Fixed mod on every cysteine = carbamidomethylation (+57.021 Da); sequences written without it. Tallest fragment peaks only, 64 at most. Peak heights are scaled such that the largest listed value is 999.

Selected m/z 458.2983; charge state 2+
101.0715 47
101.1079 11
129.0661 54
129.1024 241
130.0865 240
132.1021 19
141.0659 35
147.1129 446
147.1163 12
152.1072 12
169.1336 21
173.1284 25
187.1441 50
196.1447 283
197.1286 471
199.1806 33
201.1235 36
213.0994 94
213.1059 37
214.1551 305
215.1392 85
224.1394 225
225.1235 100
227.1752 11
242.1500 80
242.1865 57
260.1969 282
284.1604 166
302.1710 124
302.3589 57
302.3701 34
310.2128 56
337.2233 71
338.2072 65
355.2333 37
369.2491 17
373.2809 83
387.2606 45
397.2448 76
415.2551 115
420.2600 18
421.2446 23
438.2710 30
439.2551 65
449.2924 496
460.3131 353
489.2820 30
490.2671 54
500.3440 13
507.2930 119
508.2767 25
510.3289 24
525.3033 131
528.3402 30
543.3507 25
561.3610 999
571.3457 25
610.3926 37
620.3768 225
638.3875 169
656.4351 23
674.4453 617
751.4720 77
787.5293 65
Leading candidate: QLITSLLK
Conf.: confident
Mods: none | Molecular formula: C42H78N10O12 | Calculated monoisotopic mass: 914.5801 Da | Error: +2.2 ppm | Backbone bonds with an ion: 7 of 7 | Observed mass: 914.582 Da
Matched peaks:
101.0715 47 a1
101.1079 11 Imm-K
129.0661 54 ?
129.1024 241 y1-H2O
130.0865 240 y1-NH3
132.1021 19 ?
141.0659 35 ?
147.1129 446 y1
147.1163 12 ?
152.1072 12 ?
169.1336 21 ?
173.1284 25 int(SL-CO)
187.1441 50 int(IT-CO)
196.1447 283 ?
197.1286 471 int(IT-H2O)
199.1806 33 int(LI-CO)
201.1235 36 int(SL)
213.0994 94 ?
213.1059 37 ?
214.1551 305 a2
215.1392 85 int(IT)
224.1394 225 b2-H2O
225.1235 100 b2-NH3
227.1752 11 int(LI)
242.1500 80 b2
242.1865 57 y2-H2O
260.1969 282 y2
284.1604 166 int(ITS-H2O)
302.1710 124 int(ITS)
302.3589 57 ?
302.3701 34 ?
310.2128 56 ?
337.2233 71 b3-H2O
338.2072 65 b3-NH3
355.2333 37 b3
369.2491 17 ?
373.2809 83 y3
387.2606 45 ?
397.2448 76 ?
415.2551 115 int(LITS)
420.2600 18 ?
421.2446 23 ?
438.2710 30 b4-H2O
439.2551 65 b4-NH3
449.2924 496 precursor-H2O²⁺
460.3131 353 y4
489.2820 30 ?
490.2671 54 ?
500.3440 13 ?
507.2930 119 ?
508.2767 25 ?
510.3289 24 ?
525.3033 131 b5-H2O
528.3402 30 ?
543.3507 25 y5-H2O
561.3610 999 y5
571.3457 25 ?
610.3926 37 ?
620.3768 225 ?
638.3875 169 b6-H2O
656.4351 23 y6-H2O
674.4453 617 y6
751.4720 77 b7-H2O
787.5293 65 y7

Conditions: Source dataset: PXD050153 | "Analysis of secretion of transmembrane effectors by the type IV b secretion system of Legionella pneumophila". Material from Legionella pneumophila was analysed. The protein sample was treated with trypsin for digestion. Setup: Q Exactive, HCD.